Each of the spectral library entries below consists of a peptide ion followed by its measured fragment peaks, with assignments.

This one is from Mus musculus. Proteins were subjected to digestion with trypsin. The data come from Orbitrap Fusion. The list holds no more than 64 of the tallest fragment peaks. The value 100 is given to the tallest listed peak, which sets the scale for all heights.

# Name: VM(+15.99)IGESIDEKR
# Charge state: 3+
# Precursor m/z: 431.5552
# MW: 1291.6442
mass  RA  Ion
120.081  21
129.102  72
130.086  17
136.076  19
147.113  41
155.118  10
159.076  10
166.086  94
169.133  16
173.128  18
175.120  66  y1+
183.113  11  b2-CH4SO+
185.992  9
186.123  16
187.072  13
187.144  39
190.053  27
197.129  10
199.111  11
201.123  12
204.134  24
207.626  29  y3-H2O++
208.953  21
215.139  21
218.150  37
227.102  18
230.085  13
231.113  19
233.132  36
240.044  9
240.133  9
247.111  33  b2+
249.124  12
258.144  11
274.103  11  internal-GES
303.215  43  y2+
319.163  12
324.158  15
344.977  19
361.026  13
373.208  76
413.076  10
415.227  9  y3-NH3+
429.719  15  y7-H2O++
435.234  64
467.234  13  y8++
530.258  12  y4-NH3+
547.283  70  y4+
581.360  10
585.310  14
597.022  10
599.543  10
619.746  9
642.744  9
643.352  10
647.316  22
660.368  22  y5+
724.708  9
747.398  50  y6+
876.441  17  y7+
933.460  100  y8+
985.372  9
1082.349  10
1099.272  11
Confidence: 0.99

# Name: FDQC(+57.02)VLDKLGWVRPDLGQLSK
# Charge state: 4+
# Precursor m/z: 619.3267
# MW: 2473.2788
mass  RA  Ion
120.071  6
120.081  100  imm. F
129.102  22  y1-H2O+
147.113  7  y1+
217.097  15
217.135  5
218.138  5
231.112  12
232.111  9
234.144  20  y2+
235.107  14  a2+
244.093  7  internal-DQ
244.129  6  internal-DK
248.161  7
263.102  13  b2+
289.098  6  internal-QC(+57.02)
313.115  7
347.229  6  y3+
391.162  6  b3+
404.125  6  internal-DQC(+57.02)
415.763  5
431.155  13
504.198  6
521.272  6
533.311  6
556.819  7  y10++
642.704  8
645.392  15  y6+
646.381  6
649.869  8  y11++
678.374  23  y12++
678.873  35  y12++ 13C
690.057  5
693.324  32
695.386  8  y18+++
695.718  15  y18+++ 13C
711.361  6
725.009  5
732.402  21
734.918  12  y13++
735.422  16  y13++ 13C
765.409  6
776.405  6  y20+++
776.745  22
777.425  9
798.961  11  y14++
799.459  16  y14++ 13C
806.408  9
827.500  5
840.458  5  y8-NH3+
856.476  12  y15++
856.970  20  y15++ 13C
893.047  6
913.014  18  y16++
914.025  23
963.054  12
963.567  10
992.524  6
1006.430  7
1043.086  8
1043.556  6
1123.595  7
1303.542  5
1967.353  7
Confidence: 0.99

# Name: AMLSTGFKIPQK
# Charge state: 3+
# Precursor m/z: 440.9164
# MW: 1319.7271
mass  RA  Ion
120.081  10  imm. F
127.087  90
129.102  31  y1-H2O+
130.087  9  y1-NH3+
143.082  5
147.077  8
147.113  11  y1+
155.118  6
161.092  5
169.134  5
171.077  3
172.116  6
173.129  11
175.090  44  a2+
177.102  3
189.087  4
197.128  4
198.124  3
201.124  7
203.085  10  b2+
217.137  16
226.118  21
227.102  4
228.099  4
244.129  100
257.160  4  y2-H2O+
258.145  6  y2-NH3+
275.171  4  y2+
276.171  5
284.161  3
306.145  3  internal-TGF
337.186  7
343.198  3
354.212  5  y3-H2O+
365.182  5
372.224  58  y3+
393.176  5  internal-STGF
409.252  7  y7++
428.264  3
434.239  5  internal-TGFK
446.275  7  internal-GFKI
451.266  3  y8-NH3++
459.774  12  y8++
476.766  3
482.302  4
485.311  9  y4+
494.782  3  y9-NH3++
503.290  14  y9++
521.269  3
529.313  7
547.325  10
559.836  6  y10++
595.388  5
606.363  3
613.404  5  y5+
616.344  8  y11-H2O++
634.357  19
729.426  3
747.439  7
760.462  4  y6+
772.435  3
817.492  12  y7+
918.530  7  y8+
1005.577  8  y9+
Confidence: 0.99

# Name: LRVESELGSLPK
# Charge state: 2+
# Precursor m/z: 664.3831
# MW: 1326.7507
mass  RA  Ion
129.102  15  y1-H2O+
130.087  3  y1-NH3+
136.075  3
146.371  2
147.113  12  y1+
173.499  5
209.127  2
209.259  2
223.108  3
226.155  22  y2-H2O+
227.139  2  y2-NH3+
242.149  3
243.192  2
244.166  100  y2+
253.165  5  b2-NH3+
258.143  2  internal-LGS
270.193  3  b2+
306.650  2
357.250  5  y3+
442.748  2  b8++
443.247  2  b8++ 13C
463.751  2
477.761  3
486.269  2
498.304  3  b4+
501.300  3  y5+
534.806  2
614.389  3  y6+
615.302  2
655.372  4  precursor-H2O++
655.875  9  precursor-NH3++
686.391  2
697.371  2
714.377  14  b6+
757.390  2
813.525  2
827.465  5  b7+
830.460  3  y8+
883.496  2
884.483  9  b8+
926.497  2
941.500  2  y9-H2O+
943.514  7
953.505  17  b9-H2O+
958.556  3
959.546  5
971.518  34  b9+
1026.585  2
1038.591  3
1039.596  3
1053.426  2
1054.592  2
1055.599  3
1056.606  55  a10+
1057.608  67  a10+ 13C
1059.581  4
1066.588  3  b10-H2O+
1067.597  6
1084.600  49  b10+
1085.601  70
1102.584  2
1132.579  2
1200.676  3
1299.845  2
Confidence: 0.99